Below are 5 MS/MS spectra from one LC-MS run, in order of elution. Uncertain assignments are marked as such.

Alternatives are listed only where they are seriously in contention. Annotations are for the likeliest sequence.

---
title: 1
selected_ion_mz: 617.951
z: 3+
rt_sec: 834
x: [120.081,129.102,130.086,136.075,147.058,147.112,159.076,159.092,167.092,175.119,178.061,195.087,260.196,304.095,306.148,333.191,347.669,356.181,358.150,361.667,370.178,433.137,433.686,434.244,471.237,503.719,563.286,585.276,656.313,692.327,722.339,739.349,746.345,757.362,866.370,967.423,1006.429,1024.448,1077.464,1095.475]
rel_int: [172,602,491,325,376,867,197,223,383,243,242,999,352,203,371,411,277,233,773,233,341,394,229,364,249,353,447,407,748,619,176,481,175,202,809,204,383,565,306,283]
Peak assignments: 129.102 = y1-H2O | 130.086 = y1-NH3 | 136.075 = imm Y | 147.112 = y1 | 159.076 = int GT | 167.092 = a2 | 195.087 = b2 | 260.196 = y2 | 358.150 = b3 | 370.178 = b7-H2O++ | 433.686 = y6++ | 471.237 = b4 | 503.719 = y8-H2O++ | 585.276 = b5 | 656.313 = b6 | 739.349 = b7-H2O | 757.362 = b7 | 866.370 = y6 | 967.423 = y7 | 1006.429 = y8-H2O | 1024.448 = y8 | 1077.464 = y9-H2O | 1095.475 = y9
Call: GHYLNATAGTC[+57.0215]E[+57.0215]EMIK
ID confidence: 0.25
Could also be: GHYLNATAGTC[+57.0215]E[+57.0215]EMLK [0.25]; GHYLNATAGTC[+57.0215]EE[+57.0215]MIK [0.25]

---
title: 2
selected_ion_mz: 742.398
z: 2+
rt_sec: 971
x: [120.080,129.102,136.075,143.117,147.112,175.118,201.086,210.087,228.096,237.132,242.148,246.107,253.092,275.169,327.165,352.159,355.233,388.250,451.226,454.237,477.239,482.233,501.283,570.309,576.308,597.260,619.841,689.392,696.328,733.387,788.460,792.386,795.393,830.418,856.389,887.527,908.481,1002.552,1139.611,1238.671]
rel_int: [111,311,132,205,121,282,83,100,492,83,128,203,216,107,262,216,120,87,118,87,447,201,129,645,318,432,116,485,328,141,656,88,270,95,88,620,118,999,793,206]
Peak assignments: 175.118 = y1 | 228.096 = b2-H2O | 237.132 = int VH | 246.107 = b2 | 253.092 = int HD | 327.165 = b3-H2O | 352.159 = int VHD | 451.226 = int VHDV | 454.237 = a4 | 477.239 = y5 | 482.233 = b4 | 570.309 = y11++ | 576.308 = y6 | 597.260 = b5 | 619.841 = y12++ | 689.392 = y7 | 696.328 = b6 | 733.387 = precursor-H2O++ | 788.460 = y8 | 795.393 = b7 | 887.527 = y9 | 908.481 = b8 | 1002.552 = y10 | 1139.611 = y11 | 1238.671 = y12
Call: [+57.0215]-STVHDVVLVGGSTR
ID confidence: 0.70

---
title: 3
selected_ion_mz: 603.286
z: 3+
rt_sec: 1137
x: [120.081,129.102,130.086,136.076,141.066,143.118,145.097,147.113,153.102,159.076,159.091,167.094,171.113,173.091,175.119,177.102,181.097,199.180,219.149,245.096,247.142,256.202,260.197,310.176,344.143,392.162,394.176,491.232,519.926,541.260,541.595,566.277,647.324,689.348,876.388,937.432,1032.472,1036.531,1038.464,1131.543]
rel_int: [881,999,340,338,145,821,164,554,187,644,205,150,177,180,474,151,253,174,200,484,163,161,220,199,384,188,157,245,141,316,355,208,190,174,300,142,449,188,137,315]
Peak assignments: 120.081 = imm F | 129.102 = y1-H2O | 130.086 = y1-NH3 | 136.076 = imm Y | 147.113 = y1 | 159.076 = a2 | 310.176 = y2 | 392.162 = int PM[+15.9949]F | 394.176 = int M[+15.9949]FV | 491.232 = int PM[+15.9949]FV | 541.260 = y13+++ | 541.595 = y13+++ M+1 | 566.277 = y9++ | 647.324 = int PM[+15.9949]FVVG | 689.348 = y11++ | 876.388 = y6 | 1032.472 = y8 | 1131.543 = y9
Call: DAPM[+15.9949]FVVGVNEH[+57.0215]EYK
ID confidence: 0.20
Could also be: DAPM[+15.9949]FVVGVNEHE[+57.0215]YK [0.10]; DAPM[+15.9949]FVVGVNE[+57.0215]HEYK [0.10]
Same sequence; the site is what is uncertain.

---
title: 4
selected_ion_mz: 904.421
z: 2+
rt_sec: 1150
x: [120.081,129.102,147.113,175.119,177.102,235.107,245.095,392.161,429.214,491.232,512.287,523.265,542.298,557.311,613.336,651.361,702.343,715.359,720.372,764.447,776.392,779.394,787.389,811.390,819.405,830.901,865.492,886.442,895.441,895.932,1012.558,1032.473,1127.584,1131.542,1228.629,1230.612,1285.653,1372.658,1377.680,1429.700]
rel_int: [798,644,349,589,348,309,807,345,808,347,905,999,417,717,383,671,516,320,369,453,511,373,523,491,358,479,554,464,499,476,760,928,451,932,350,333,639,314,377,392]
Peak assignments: 120.081 = imm F | 129.102 = y1-H2O | 147.113 = y1 | 779.394 = y13-CH4SO++ | 811.390 = y13++ | 1032.473 = y8 | 1131.542 = y9 | 1230.612 = y10 | 1377.680 = y11
Call: DAPM[+15.9949]FVVGVNEH[+57.0215]EYK
ID confidence: 0.20
Could also be: DAPM[+15.9949]FVVGVNEHE[+57.0215]YK [0.10]; DAPM[+15.9949]FVVGVNE[+57.0215]HEYK [0.05]
Same sequence; the site is what is uncertain.

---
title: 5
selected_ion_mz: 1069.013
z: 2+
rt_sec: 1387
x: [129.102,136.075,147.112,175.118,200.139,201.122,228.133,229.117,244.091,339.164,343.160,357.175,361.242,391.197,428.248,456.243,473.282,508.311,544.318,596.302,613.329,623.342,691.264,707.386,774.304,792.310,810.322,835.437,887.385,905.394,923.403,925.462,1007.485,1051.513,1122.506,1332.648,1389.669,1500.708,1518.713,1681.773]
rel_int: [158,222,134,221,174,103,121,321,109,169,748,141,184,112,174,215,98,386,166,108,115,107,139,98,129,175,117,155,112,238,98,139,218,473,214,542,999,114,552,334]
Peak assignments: 136.075 = imm Y | 175.118 = y1 | 200.139 = int NL-CO | 201.122 = a2 | 228.133 = int NL | 229.117 = b2 | 244.091 = int EN | 339.164 = int ENL-H2O | 343.160 = b3 | 357.175 = int ENL | 391.197 = int NLY | 428.248 = a4 | 456.243 = b4 | 473.282 = y4 | 544.318 = y5 | 707.386 = y6 | 835.437 = y7 | 1007.485 = y8 | 1122.506 = y9 | 1332.648 = y11 | 1389.669 = y12 | 1500.708 = y13-H2O | 1518.713 = y13 | 1681.773 = y14
Call: VENLYEGPLDD[+57.0215]QYANAIR
ID confidence: 0.75

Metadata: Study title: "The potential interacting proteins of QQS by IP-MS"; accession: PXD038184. Sample from Arabidopsis thaliana. Recorded for this sample: material: anthers; time: flower stage 12-15; extract: immunoprecipitate. The enzyme used for digestion was trypsin. Instrument used: LTQ. Fragmentation used: HCD.